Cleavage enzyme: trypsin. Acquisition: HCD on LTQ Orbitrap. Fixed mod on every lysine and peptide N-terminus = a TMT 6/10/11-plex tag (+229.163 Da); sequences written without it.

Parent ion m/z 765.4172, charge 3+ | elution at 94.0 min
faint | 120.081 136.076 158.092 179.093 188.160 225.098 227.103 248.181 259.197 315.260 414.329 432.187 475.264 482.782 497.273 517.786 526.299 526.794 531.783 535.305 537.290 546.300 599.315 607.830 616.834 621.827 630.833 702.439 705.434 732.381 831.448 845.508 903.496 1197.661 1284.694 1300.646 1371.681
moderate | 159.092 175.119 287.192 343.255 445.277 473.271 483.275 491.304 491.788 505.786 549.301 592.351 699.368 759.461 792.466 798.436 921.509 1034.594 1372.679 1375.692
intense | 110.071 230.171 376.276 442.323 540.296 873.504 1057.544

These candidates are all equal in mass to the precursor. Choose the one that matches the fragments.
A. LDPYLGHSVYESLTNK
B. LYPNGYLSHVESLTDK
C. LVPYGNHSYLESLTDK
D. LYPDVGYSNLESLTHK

Result: C, LVPYGNHSYLESLTDK.

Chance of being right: 0.99
Fragment assignments:
  376.276 y(1) +K
  491.304 y(2) +D
  592.351 y(3) +T
  705.434 y(4) +L
  792.466 y(5) +S
  921.509 y(6) +E
  1034.594 y(7) +L
  1197.661 y(8) +Y
  1284.694 y(9) +S
  343.255 b(1) +L
  442.323 b(2) +V
  702.439 b(4) +PY
  759.461 b(5) +G
  873.504 b(6) +N
  505.786 b(7)²⁺ +H
  549.301 b(8)²⁺ +S
  630.833 b(9)²⁺ +Y
  903.496 y(6)-H2O
  497.273 b(7)-NH3²⁺
  540.296 b(8)-H2O²⁺
  621.827 b(9)-H2O²⁺
  315.260 a(1)
  414.329 a(2)
  845.508 a(6)
  225.098 internal-HS
  432.187 internal-PYGN
  110.071 Imm-H
  136.076 Imm-Y
  230.171 tag ion
Further peaks fit a co-eluting peptide: GWPEVWAGSVGR, 2+, precursor 765.41. Ions: y(1) 175.119, b(2) 473.271, y(5) 475.264, y(6) 546.300, b(4) 699.368, y(7) 732.381, b(5) 798.436, y(8) 831.448, y(10) 1057.544